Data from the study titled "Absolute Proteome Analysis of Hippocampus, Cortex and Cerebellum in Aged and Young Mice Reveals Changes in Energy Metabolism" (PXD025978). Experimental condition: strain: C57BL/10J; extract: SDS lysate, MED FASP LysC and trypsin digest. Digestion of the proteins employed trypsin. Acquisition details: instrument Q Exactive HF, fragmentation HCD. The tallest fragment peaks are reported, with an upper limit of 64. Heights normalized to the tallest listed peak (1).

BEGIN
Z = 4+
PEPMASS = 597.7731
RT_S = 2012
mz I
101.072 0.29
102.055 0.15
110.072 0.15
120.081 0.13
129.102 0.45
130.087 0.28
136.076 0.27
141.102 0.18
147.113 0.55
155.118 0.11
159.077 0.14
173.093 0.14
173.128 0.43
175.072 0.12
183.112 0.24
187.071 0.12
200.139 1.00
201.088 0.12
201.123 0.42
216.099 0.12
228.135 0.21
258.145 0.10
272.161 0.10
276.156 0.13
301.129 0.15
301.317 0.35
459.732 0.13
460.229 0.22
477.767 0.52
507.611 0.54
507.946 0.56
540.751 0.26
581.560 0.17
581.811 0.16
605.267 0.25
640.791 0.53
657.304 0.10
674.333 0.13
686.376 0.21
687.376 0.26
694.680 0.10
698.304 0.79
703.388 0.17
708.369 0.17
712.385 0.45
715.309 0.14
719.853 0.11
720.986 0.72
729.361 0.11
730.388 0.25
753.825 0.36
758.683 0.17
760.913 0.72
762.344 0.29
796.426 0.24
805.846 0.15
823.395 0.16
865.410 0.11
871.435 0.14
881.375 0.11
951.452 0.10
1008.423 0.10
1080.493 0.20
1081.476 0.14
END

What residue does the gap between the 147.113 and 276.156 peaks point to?
The peaks are 129.043 apart, matching glutamate (E) with residue mass 129.043.

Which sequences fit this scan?
NLSRGYSSQDAEEQDREFEK - 99%

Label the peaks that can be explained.
101.07 immonium Q, 102.06 immonium E, 120.08 immonium F, 129.10 y1-H2O, 130.09 y1-NH3, 136.08 immonium Y, 147.11 y1, 159.08 internal DA-CO, 173.09 internal AE-CO, 173.13 internal LS-CO, 175.07 internal SS, 183.11 internal LS-H2O, 187.07 internal DA, 200.14 a2, 201.09 internal AE, 201.12 internal LS, 216.10 internal SQ, 228.14 b2, 258.15 y2-H2O, 276.16 y2, 540.75 y8(2+), 605.27 y9(2+), 640.79 y10(2+), 674.33 b6-NH3, 698.30 y11(2+), 708.37 y5, 720.99 y18(3+), 753.83 y12-NH3(2+), 758.68 y19(3+), 762.34 y12(2+), 805.85 y13(2+), 823.40 y6, 865.41 b8, 951.45 y7, 1080.49 y8

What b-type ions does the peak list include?
b2 and b8.

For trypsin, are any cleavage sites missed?
After R4 and R16; 2 in total.

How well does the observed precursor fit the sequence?
Expected m/z 597.7729; deviation +0.3 ppm.

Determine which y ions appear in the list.
y1, y2, y5, y6, y7, y8, y9, y10, y11, y12, y13, y18 and y19.